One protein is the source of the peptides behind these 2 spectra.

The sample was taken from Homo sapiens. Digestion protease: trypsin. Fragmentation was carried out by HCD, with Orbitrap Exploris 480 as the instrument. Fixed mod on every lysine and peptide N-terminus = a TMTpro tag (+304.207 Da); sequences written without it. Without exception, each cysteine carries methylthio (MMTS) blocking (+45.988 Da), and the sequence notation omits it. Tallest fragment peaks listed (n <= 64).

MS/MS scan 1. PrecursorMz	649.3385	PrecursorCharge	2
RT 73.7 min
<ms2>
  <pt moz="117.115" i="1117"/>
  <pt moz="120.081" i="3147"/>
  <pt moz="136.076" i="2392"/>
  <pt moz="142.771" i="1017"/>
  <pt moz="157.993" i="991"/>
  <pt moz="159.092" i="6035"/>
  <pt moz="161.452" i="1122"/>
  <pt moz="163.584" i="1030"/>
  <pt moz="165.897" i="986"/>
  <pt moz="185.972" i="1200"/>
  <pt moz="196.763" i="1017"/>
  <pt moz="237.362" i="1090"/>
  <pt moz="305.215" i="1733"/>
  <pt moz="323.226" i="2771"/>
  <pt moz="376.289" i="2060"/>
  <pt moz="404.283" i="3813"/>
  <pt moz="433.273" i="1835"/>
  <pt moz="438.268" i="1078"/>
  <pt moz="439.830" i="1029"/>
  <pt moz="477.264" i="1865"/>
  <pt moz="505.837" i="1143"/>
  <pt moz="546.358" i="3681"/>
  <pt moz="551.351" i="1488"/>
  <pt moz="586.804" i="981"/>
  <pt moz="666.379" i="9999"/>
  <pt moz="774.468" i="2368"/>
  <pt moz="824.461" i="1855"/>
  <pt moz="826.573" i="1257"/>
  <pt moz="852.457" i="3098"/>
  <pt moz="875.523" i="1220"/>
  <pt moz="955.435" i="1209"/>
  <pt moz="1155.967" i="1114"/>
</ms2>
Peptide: VFDWIEAN
Est. probability: 85%
Fragment ions:
m/z 120.081: imm F
m/z 159.092: imm W
m/z 305.215: cleaved tag
m/z 376.289: a1
m/z 404.283: b1
m/z 551.351: b2
m/z 666.379: b3
m/z 824.461: a4
m/z 852.457: b4

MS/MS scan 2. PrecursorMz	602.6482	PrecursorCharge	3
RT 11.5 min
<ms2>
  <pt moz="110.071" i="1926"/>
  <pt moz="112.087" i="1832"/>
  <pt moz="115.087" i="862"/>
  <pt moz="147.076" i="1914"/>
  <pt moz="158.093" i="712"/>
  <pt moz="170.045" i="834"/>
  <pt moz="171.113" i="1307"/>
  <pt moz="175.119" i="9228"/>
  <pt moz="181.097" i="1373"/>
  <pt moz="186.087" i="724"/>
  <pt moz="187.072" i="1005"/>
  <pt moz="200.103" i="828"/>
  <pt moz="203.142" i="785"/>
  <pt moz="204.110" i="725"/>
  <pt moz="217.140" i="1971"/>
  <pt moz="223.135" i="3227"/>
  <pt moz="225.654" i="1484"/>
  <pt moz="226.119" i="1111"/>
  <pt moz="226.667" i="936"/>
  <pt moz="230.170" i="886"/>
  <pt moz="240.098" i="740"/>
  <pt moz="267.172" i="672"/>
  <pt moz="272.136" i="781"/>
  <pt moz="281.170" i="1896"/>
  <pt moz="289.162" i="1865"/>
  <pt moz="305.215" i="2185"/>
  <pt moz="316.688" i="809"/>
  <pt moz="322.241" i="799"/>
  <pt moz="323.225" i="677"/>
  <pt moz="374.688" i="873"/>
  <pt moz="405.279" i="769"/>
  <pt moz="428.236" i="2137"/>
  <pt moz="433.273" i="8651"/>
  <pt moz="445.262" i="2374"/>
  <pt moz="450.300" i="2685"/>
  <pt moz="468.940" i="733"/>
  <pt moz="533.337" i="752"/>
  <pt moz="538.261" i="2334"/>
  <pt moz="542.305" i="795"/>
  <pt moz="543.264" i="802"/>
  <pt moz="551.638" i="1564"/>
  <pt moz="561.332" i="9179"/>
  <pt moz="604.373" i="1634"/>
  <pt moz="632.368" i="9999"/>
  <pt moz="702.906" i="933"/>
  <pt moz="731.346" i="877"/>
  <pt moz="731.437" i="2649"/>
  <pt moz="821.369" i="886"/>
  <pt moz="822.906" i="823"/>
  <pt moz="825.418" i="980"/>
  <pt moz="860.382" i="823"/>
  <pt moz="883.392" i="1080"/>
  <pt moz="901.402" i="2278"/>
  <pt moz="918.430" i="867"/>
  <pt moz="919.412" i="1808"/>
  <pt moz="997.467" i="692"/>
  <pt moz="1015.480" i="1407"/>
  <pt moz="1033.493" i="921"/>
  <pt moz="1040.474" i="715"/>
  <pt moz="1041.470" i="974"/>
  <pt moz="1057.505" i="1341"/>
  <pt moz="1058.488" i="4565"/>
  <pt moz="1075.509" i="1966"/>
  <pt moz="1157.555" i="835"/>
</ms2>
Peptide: QQAVPTESTDNRR
Est. probability: 98%
Fragment ions:
m/z 112.087: imm R-17
m/z 158.093: y1-17
m/z 171.113: int AV
m/z 175.119: y1
m/z 200.103: int QA
m/z 223.135: y3^2
m/z 272.136: y4-17^2
m/z 305.215: cleaved tag
m/z 374.688: y6^2
m/z 405.279: a1
m/z 428.236: y3-17
m/z 433.273: b1
m/z 445.262: y3
m/z 533.337: a2
m/z 538.261: y9^2
m/z 543.264: y4-17
m/z 561.332: b2
m/z 604.373: a3
m/z 632.368: b3
m/z 731.346: y6-17
m/z 731.437: b4
m/z 860.382: y7-17
m/z 1057.505: y9-18
m/z 1058.488: y9-17
m/z 1075.509: y9
m/z 1157.555: y10-17

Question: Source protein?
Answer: Eukaryotic translation initiation factor 4 gamma 1 (EIF4G1, Q04637).